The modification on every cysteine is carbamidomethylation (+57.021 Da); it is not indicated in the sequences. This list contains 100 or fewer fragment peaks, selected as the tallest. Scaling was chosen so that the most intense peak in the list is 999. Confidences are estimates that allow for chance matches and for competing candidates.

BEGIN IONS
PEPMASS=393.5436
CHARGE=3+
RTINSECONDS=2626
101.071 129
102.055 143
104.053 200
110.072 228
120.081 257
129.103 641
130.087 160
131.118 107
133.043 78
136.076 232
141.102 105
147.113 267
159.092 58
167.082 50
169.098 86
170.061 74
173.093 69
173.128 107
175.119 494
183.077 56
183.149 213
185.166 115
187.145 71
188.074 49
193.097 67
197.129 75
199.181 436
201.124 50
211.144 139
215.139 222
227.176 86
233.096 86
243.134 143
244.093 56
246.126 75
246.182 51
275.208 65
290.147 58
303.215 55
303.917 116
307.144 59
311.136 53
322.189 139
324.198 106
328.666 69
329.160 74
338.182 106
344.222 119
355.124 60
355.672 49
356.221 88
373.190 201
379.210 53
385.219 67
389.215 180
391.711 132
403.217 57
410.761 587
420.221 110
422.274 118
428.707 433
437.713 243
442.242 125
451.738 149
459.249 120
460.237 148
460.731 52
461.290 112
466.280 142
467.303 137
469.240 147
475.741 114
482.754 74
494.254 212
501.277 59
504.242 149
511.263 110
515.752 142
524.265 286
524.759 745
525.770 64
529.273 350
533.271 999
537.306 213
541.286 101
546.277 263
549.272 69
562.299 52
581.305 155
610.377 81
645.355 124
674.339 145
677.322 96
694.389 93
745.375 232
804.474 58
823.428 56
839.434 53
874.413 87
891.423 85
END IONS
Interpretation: LQNELDKYR
Conf.: 99%
Modifications: none; Chemical formula: C51H83N15O17; Monoisotopic mass: 1177.6091 Da; Precursor error: -0.1 ppm; Explained intensity: 26%; Backbone bonds with an ion: 8 of 8; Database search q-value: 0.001; From protein: Isoform Beta of cGMP-dependent protein kinase 1 (Prkg1, P0C605-2); Location: 42-50; Organism: Mus musculus; Order not fixed by the main ion series: none
Interpreted peaks:
- immonium Q, 101.071
- immonium E, 102.055
- immonium Y, 136.076
- y1, 175.119
- y2, 338.182
- y6-H2O^2, 403.217
- y7-H2O^2, 460.237
- y7-NH3^2, 460.731
- y3, 466.280
- y7^2, 469.240
- y8-H2O^2, 524.265
- y8-NH3^2, 524.759
- y8^2, 533.271
- y4, 581.305
- y5, 694.389
- y6, 823.428

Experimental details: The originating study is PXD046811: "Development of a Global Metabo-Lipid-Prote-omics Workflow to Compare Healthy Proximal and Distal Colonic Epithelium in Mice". Source species: Mus musculus. Conditions of this sample: genotype: wild type; health: healthy. The enzyme used for digestion was trypsin. Precursors were fragmented using HCD; instrument: Q Exactive HF-X.